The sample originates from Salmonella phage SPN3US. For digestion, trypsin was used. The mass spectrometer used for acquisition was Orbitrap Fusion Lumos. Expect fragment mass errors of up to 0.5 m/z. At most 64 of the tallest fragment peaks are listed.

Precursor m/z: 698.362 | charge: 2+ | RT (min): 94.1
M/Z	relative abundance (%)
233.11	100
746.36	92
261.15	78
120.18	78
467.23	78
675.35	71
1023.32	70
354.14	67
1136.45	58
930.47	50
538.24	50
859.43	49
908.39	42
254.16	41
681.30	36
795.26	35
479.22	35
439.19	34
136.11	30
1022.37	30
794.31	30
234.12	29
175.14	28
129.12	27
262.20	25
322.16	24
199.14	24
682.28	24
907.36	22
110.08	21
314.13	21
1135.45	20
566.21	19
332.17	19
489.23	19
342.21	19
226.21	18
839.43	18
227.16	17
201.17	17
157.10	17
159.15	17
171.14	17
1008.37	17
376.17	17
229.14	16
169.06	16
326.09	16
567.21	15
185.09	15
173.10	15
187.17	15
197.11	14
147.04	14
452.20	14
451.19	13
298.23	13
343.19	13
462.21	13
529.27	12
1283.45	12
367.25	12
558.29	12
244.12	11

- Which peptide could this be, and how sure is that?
  IFIDLLDDEFR 0.99

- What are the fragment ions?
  {"120.18": "imm F", "157.10": "y1-18", "175.14": "y1", "233.11": "a2", "261.15": "b2", "322.16": "y2", "451.19": "y3", "489.23": "b4", "566.21": "y4", "681.30": "y5", "794.31": "y6", "907.36": "y7", "1022.37": "y8", "1135.45": "y9"}

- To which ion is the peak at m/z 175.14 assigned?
  The identity of the m/z 175.14 peak is y1: the last residue (R), charge 1+.

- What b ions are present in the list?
  b2 and b4.